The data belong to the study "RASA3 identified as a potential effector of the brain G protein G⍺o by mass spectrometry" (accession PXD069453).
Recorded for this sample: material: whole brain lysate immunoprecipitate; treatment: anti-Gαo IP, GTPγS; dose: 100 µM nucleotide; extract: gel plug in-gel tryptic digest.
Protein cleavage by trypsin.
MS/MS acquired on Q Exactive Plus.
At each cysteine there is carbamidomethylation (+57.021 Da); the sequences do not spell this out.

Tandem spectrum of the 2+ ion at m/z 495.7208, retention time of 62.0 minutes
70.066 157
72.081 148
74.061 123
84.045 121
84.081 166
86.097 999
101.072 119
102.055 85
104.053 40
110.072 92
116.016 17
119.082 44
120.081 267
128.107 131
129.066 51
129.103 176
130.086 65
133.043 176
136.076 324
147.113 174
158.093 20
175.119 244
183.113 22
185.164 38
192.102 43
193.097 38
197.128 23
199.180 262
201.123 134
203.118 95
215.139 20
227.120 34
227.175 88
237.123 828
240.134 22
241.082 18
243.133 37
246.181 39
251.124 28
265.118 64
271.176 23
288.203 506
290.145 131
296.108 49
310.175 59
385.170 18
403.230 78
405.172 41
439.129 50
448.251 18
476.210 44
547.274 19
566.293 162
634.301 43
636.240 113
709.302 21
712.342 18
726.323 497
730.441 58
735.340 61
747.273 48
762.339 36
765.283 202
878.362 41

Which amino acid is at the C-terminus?
It is arginine (R).

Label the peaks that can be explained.
175.119 = y1; 288.203 = y2; 403.230 = y3; 566.293 = y4; 726.323 = y5; 265.118 = b2; 158.093 = y1-NH3; 271.176 = y2-NH3; 709.302 = y5-NH3; 74.061 = a1; 237.123 = a2; 439.129 = internal CYD; 86.097 = imm(L/I); 133.043 = imm(C(cam)); 136.076 = imm(Y)

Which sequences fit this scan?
{"TYCYDLR": "secure, 99%"}

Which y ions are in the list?
y1, y2, y3, y4 and y5.

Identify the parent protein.
Mitochondrial carrier homolog 2 (Mtch2, Q791V5), residues 294 to 300.

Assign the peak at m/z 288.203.
The ion y2 gives the peak at m/z 288.203; it corresponds to the last 2 residues (LR), charge 1+.